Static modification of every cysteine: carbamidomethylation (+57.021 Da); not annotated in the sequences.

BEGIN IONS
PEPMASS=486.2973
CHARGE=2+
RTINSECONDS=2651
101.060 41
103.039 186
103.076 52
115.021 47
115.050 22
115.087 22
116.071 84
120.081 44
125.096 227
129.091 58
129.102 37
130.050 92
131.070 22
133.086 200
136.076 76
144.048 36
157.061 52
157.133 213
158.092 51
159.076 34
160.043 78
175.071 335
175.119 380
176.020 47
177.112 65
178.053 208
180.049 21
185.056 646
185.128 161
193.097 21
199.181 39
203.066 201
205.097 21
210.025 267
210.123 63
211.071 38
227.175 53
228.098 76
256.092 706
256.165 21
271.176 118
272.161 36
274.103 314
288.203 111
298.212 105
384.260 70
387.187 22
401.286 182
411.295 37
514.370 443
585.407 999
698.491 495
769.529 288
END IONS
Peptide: DSALALLLR
Chance of being right: 0.99
Next best: none
PTMs: none
Monoisotopic mass: 970.5811 Da
Precursor error: -1.1 ppm
Explained intensity: 73%
Cleavages seen: 7 of 8
Fragment ions:
int. AL-CO 157.133
y1-NH3 158.092
int. SA 159.076
a2 175.071
y1 175.119
b2-H2O 185.056
int. AL 185.128
int. LL-CO 199.181
b2 203.066
int. LL 227.175
b3-H2O 256.092
int. ALA 256.165
y2-NH3 271.176
int. SAL 272.161
b3 274.103
y2 288.203
int. LAL 298.212
y3-NH3 384.260
b4 387.187
y3 401.286
int. LALL 411.295
y4 514.370
y5 585.407
y6 698.491
y7 769.529

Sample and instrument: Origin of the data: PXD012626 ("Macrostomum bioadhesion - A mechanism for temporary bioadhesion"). The origin of the sample is Macrostomum lignano. The sample: strain: DV1; material: adhesive footprints. Peptides were produced with trypsin as the protease. Spectra from Q Exactive, fragmentation method HCD.